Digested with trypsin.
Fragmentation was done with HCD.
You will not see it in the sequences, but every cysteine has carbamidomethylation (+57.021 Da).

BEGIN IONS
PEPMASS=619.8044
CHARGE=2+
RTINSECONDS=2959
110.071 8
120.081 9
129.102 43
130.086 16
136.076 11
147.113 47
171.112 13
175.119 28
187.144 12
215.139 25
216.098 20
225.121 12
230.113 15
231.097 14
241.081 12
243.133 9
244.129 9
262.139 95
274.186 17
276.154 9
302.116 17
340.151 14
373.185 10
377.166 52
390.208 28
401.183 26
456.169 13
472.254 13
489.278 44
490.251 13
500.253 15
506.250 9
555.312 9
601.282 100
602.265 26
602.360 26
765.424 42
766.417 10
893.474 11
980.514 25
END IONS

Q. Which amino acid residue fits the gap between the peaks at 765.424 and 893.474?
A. The match is glutamine (Q): gap 128.050, residue mass 128.059.

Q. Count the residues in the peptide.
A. It contains 10 residues.

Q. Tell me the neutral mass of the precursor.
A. M = (m/z − 1.00728) × 2 = 1237.594 Da.

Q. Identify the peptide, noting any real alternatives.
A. EESQYIVSQR
Estimated confidence: firm, 99%

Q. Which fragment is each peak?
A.
175.119 → y1
390.208 → y3
489.278 → y4
602.360 → y5
765.424 → y6
893.474 → y7
980.514 → y8
373.185 → y3-NH3
472.254 → y4-NH3
241.081 → b2-H2O
456.169 → b4-H2O
231.097 → a2
136.076 → imm Y

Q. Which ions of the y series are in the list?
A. y1, y3, y4, y5, y6, y7 and y8.

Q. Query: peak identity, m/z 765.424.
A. You are looking at y6 at m/z 765.424, which corresponds to the last 6 residues (YIVSQR), charge 1+.

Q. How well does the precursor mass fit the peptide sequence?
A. Error in ppm: +0.3 (calculated m/z 619.8042).

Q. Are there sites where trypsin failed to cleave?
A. Count: 0.